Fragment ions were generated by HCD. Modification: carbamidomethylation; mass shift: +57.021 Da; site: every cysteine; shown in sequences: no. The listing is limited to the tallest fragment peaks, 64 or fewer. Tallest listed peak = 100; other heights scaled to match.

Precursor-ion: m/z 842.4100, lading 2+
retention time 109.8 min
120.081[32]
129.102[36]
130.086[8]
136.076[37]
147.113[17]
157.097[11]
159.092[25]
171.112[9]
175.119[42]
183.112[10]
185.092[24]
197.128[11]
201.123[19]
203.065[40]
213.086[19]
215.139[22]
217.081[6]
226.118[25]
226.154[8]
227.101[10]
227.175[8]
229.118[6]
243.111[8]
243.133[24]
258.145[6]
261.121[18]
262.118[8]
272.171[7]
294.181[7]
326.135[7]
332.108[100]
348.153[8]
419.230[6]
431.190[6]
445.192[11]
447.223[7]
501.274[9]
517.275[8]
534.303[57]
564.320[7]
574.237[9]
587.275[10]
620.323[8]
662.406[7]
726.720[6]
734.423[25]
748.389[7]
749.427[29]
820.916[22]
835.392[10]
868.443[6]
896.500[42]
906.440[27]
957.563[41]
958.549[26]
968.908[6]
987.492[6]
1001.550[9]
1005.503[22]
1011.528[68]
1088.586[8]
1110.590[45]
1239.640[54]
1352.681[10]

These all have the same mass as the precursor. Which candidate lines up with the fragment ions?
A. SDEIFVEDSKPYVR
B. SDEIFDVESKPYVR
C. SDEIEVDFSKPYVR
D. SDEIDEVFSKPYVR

SDEIEVDFSKPYVR (C). Matched b and y ion counts: 9 for A, 9 for B, 13 for C and 10 for D.

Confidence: 0.99
Labelled peaks:
332.11: b3
1011.53: y8
534.30: y4
1239.64: y10
1110.59: y9
896.50: y7
175.12: y1
203.07: b2
136.08: immonium Y
120.08: immonium F
749.43: y6
243.13: int. EI
215.14: int. EI-CO
201.12: int. EV-CO
261.12: int. PY
445.19: b4
574.24: b5
226.15: int. KP
620.32: y10²⁺
517.28: y4-NH3
662.41: y5
229.12: int. EV